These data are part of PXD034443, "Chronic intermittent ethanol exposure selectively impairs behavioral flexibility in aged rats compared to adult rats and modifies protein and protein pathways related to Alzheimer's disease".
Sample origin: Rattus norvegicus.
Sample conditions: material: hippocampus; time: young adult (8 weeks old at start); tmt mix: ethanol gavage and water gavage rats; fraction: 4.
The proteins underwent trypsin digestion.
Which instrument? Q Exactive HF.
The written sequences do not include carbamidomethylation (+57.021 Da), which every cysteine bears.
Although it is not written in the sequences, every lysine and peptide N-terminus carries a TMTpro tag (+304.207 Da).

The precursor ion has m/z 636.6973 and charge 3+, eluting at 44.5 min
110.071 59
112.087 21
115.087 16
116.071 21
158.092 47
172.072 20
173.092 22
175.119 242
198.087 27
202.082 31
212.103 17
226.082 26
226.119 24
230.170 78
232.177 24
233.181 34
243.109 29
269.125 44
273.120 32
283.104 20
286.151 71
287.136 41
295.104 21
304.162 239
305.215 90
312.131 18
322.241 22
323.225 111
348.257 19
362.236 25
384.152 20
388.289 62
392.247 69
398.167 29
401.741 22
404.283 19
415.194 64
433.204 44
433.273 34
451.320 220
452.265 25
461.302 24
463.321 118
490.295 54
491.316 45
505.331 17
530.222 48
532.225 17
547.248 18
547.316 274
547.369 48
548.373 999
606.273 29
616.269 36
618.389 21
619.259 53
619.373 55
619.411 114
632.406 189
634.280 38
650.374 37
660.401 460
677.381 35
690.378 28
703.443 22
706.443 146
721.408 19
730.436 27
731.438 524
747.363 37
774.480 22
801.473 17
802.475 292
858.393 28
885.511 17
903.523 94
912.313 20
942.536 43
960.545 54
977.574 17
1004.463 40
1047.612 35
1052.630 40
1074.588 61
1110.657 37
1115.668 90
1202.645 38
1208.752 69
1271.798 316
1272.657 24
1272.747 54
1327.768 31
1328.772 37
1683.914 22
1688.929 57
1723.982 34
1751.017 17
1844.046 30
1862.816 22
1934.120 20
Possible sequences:
* GQGIAATGNQSAPK	99%
Formula: C69[13C]14H140N20[15N]4O26; Precursor error: -1.1 ppm; Bond coverage: 13 of 13; Protein: peptidylprolyl isomerase (Fkbp15, A0A8I6A7U0); Position in protein: 50-63
Peak annotations: 172.072 int. GN | 173.092 int. AT | 243.109 int. NQ | 269.125 int. QSA-H2O | 273.120 int. TGN | 287.136 int. QSA | 305.215 whole tag | 362.236 b1 | 451.320 y1 | 490.295 b2 | 547.316 b3 | 548.373 y2 | 619.411 y3 | 632.406 a4 | 660.401 b4 | 703.443 a5 | 706.443 y4 | 731.438 b5 | 774.480 a6 | 802.475 b6 | 885.511 b7-H2O | 903.523 b7 | 942.536 b8-H2O | 960.545 b8 | 1074.588 b9 | 1202.645 b10 | 1272.657 b11-NH3